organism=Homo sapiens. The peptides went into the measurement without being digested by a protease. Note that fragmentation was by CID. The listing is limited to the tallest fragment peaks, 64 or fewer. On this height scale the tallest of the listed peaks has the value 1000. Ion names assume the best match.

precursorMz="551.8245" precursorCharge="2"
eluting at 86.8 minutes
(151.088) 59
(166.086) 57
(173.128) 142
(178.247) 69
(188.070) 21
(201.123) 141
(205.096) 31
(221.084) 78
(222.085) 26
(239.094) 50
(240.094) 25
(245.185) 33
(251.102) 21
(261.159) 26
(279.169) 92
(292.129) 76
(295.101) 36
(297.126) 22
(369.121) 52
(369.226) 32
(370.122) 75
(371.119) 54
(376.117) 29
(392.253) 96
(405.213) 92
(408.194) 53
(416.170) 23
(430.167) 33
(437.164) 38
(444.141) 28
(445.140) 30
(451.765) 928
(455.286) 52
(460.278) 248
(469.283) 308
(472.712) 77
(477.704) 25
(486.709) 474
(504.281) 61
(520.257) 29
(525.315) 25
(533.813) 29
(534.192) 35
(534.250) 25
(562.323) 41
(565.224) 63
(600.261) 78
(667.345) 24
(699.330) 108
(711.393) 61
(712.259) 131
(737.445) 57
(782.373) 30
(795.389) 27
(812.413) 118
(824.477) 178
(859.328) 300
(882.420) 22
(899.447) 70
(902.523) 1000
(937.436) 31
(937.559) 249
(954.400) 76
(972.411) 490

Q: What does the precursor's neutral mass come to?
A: Result 1101.634 Da; calc: (m/z − 1.00728) × 2.

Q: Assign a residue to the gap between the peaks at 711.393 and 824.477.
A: The spacing of 113.084 matches leucine or isoleucine (L/I), whose residue mass is 113.084.

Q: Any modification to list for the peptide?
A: None.

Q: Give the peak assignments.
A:
y1 166.086
y2 279.169
y3 392.253
y7 902.523
y7²⁺ 451.765
b2 201.123
b5 525.315
b6 711.393
b7 824.477
b8 937.559
b8²⁺ 469.283
y2-H2O 261.159
b8-H2O²⁺ 460.278
a2 173.128
internal-PRAWLL 737.445

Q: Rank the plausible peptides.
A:
* TVPRAWLLF [high, 99%]
Probable second peptide in the scan: SYADQM[+15.9949]FLL [z=2] - y2 245.185, b2 251.102, b4 437.164, b5 565.224, y5 667.345, b6 712.259, y6 782.373, b7 859.328, b8 972.411